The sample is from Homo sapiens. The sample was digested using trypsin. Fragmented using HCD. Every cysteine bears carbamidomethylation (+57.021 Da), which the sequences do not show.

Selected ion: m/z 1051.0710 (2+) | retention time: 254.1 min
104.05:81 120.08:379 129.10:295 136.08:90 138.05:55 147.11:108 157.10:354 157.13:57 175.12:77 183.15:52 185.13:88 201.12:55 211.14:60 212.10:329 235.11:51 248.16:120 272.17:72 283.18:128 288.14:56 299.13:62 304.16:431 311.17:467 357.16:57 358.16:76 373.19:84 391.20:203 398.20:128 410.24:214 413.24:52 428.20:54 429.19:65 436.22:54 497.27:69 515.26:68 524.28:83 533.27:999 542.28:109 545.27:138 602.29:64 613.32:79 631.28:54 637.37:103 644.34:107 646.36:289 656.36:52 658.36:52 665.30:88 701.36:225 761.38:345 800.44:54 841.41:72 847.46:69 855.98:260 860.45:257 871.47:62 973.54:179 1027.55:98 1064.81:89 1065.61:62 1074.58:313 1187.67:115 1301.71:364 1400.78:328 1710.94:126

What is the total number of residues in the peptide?
The peptide has 19 residues.

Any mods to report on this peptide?
Yes, the peptide bears carbamylation on the N-terminus.

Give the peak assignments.
y1 +K: 147.11
y2 +T: 248.16
y4 +GM: 436.22
y5 +P: 533.27
y6 +L: 646.36
y7 +D: 761.38
y8 +V: 860.45
y9 +L: 973.54
y10 +T: 1074.58
y11 +L: 1187.67
y12 +N: 1301.71
y13 +V: 1400.78
y16 +PNV: 1710.94
y16^2+: 855.98
b1 +(carb)-I: 157.10
b2 +F: 304.16
b3 +S: 391.20
b5 +PN: 602.29
b6 +V: 701.36
b7 +V: 800.44
b9 +NL: 1027.55
y5-18: 515.26
y16-17^2+: 847.46
b3-18: 373.19
a1: 129.10
LP-28 internal: 183.15
LP internal: 211.14
PN internal: 212.10
FS internal: 235.11
SPN internal: 299.13
PNV internal: 311.17
SPNV internal: 398.20
PNVV internal: 410.24
PNVVN internal: 524.28
PNVVNL internal: 637.37
imm(M): 104.05
imm(F): 120.08

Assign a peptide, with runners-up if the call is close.
(carb)-IFSPNVVNLTLVDLPGMTK, almost certain

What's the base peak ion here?
That peak, m/z 533.27, is y5: the last 5 residues (PGMTK), charge 1+.

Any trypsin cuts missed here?
Zero.